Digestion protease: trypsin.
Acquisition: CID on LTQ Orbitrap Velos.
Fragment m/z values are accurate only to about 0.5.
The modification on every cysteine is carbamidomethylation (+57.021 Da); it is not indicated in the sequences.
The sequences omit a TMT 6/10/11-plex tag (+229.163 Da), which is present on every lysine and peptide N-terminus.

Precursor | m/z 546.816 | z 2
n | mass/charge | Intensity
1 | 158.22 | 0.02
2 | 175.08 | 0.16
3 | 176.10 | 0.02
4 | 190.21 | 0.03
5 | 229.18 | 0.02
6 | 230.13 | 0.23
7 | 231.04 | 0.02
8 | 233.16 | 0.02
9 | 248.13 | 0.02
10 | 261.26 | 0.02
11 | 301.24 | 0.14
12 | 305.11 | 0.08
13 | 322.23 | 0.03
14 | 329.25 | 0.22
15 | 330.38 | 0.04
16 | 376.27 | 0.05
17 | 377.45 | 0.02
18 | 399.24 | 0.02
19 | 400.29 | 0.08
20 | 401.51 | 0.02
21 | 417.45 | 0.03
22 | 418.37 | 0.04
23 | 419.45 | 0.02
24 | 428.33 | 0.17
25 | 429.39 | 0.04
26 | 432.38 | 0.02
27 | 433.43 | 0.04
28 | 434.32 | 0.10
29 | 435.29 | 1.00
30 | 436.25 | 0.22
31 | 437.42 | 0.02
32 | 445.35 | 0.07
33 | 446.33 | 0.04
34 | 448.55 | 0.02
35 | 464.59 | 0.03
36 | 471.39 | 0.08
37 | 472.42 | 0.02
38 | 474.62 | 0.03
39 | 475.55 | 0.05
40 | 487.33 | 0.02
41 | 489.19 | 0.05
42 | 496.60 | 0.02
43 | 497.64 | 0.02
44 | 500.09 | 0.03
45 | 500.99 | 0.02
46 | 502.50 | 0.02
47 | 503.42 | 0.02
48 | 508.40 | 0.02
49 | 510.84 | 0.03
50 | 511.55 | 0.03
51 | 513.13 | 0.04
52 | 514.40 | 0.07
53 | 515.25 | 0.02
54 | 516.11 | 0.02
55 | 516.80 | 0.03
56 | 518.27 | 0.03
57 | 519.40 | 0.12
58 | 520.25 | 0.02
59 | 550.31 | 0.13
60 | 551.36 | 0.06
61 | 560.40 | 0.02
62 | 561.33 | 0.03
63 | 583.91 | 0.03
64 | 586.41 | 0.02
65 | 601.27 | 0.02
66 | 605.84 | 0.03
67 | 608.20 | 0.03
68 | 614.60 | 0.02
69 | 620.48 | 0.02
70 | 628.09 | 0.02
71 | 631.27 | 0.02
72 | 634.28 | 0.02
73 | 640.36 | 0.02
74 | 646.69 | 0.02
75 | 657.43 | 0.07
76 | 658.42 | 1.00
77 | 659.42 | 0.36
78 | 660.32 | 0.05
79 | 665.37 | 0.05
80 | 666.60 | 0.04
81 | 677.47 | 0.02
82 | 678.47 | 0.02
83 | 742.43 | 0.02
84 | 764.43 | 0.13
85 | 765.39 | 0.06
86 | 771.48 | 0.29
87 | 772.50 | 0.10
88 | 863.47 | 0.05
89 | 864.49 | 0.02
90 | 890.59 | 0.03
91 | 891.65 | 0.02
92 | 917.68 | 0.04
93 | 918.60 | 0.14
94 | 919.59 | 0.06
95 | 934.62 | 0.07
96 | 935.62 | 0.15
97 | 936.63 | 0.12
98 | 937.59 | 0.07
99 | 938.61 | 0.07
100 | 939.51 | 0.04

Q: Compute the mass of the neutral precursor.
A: 1091.617 Da [(m/z − 1.00728) × 2].

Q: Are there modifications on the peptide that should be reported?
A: No modifications to list.

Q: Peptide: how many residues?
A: It contains 7 residues.

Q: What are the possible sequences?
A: VVDDLFR
Chance of being right: 99%

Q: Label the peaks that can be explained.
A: y1 175.08; y2 322.23; y3 435.29; y4 550.31; y5 665.37; y6 764.43; b1 329.25; b2 428.33; b4 658.42; b5 771.48; b6 918.60; y2-NH3 305.11; a1 301.24; a2 400.29; b2 iso1 429.39; y3 iso1 436.25; y4 iso1 551.36; b4 iso1 659.42; y6 iso1 765.39; b5 iso1 772.50; b6 iso1 919.59

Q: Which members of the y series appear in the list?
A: y1, y2, y3, y4, y5 and y6.

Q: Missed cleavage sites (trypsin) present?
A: It has none.

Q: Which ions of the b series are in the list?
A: b1, b2, b4, b5 and b6.